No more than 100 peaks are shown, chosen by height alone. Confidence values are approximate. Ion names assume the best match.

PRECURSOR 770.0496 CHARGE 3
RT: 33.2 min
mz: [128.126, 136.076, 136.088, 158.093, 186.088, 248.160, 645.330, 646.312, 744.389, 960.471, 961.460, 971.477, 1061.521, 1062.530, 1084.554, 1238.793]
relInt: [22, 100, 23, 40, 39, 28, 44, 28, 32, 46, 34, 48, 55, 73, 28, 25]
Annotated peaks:
- imm Y, 136.08
- a2, 158.09
- b2, 186.09
- y2, 248.16
- y5, 645.33
- y6, 744.39
- y8, 960.47
- b9, 971.48
- y9, 1061.52
- y9 13C, 1062.53
- b10, 1084.55
First choice: NASLNLDKDIYTSEVYSFTK - 0.90
Error: -0.0 ppm; Explained intensity: 80%; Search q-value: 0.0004; From protein: Xanthine phosphoribosyltransferase (xpt, A0A4P9CBF6); Position in protein: 83-102; Organism: Eubacterium maltosivorans

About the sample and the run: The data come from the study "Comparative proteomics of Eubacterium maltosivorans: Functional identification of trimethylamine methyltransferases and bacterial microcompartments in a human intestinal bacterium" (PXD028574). Organism of origin: Eubacterium maltosivorans. The sample: material: cells; medium: basal medium with 2.5 g/L peptone and 2.5 g/L yeast extract; time: late exponential phase. Digested with trypsin. The fragmentation method was HCD, and the measurements were made on Orbitrap Exploris 480.